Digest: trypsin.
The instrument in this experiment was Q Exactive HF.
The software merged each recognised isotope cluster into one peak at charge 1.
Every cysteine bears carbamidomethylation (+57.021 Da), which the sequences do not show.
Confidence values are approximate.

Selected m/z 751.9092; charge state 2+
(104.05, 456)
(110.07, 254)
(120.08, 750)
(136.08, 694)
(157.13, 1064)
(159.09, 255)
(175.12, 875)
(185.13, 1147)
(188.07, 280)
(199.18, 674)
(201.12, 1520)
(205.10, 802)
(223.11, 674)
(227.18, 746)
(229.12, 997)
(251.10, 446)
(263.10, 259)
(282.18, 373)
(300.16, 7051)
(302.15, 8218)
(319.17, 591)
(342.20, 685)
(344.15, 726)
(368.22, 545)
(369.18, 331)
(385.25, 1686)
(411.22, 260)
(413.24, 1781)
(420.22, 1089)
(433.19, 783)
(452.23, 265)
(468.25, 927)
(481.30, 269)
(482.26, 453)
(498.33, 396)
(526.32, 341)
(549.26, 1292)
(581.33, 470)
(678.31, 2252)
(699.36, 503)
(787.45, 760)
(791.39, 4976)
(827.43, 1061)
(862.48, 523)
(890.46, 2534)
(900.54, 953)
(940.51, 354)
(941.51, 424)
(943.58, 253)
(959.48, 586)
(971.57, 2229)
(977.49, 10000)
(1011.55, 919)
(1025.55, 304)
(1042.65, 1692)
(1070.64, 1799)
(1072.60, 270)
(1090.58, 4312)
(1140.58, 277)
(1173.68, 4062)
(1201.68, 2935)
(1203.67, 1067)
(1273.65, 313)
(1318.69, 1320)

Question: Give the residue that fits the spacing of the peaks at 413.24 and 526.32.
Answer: Gap 113.08: leucine or isoleucine (L/I), residue mass 113.08.

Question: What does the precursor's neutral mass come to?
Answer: 1501.804 Da, from (m/z − 1.00728) × 2.

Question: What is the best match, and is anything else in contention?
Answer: LADLLSVLEETSGR
Certainty: 99%

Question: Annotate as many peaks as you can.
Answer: y(1) 175.12, y(3) 319.17, y(4) 420.22, y(5) 549.26, y(6) 678.31, y(7) 791.39, y(8) 890.46, y(9) 977.49, y(10) 1090.58, y(11) 1203.67, y(12) 1318.69, b(2) 185.13, b(3) 300.16, b(4) 413.24, b(5) 526.32, y(9)-H2O 959.48, a(2) 157.13, a(4) 385.25, a(5) 498.33, LL-CO internal 199.18, LS internal 201.12, LL internal 227.18, DL internal 229.12, DLL internal 342.20

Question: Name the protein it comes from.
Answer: Aminopeptidase N (pepN6, A0ABY3Z650), residues 430 to 443.

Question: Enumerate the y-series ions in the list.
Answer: y1, y3, y4, y5, y6, y7, y8, y9, y10, y11 and y12.